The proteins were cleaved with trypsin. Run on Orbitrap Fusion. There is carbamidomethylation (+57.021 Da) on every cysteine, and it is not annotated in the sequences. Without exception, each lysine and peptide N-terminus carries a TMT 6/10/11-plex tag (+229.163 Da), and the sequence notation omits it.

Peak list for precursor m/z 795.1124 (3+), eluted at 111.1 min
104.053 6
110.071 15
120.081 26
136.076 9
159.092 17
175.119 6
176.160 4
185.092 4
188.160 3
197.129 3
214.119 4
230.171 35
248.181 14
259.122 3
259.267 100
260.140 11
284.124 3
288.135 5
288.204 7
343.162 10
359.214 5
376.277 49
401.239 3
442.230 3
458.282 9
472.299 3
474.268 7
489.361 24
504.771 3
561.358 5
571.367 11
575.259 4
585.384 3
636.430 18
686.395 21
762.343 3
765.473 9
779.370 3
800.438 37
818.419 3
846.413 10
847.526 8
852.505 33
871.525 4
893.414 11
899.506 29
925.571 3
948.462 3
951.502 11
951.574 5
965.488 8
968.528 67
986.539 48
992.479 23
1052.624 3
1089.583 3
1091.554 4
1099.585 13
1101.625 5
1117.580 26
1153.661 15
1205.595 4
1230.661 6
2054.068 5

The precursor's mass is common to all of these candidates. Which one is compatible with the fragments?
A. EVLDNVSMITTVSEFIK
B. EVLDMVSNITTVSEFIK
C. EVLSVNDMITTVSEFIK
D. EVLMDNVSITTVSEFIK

Option A. Matching the b and y ions to the spectrum gives 17 for A, 14 for B, 15 for C and 13 for D.

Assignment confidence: 99%
Explained peaks:
104.053,imm(M)
120.081,imm(F)
214.119,internal NV
230.171,intact tag
343.162,internal LDN
359.214,b1
376.277,y1
442.230,internal VLDN
458.282,b2
489.361,y2
571.367,b3
636.430,y3
686.395,b4
765.473,y4
800.438,b5
852.505,y5
899.506,b6
951.574,y6
968.528,b7-H2O
986.539,b7
1052.624,y7
1089.583,a8
1117.580,b8
1153.661,y8
1230.661,b9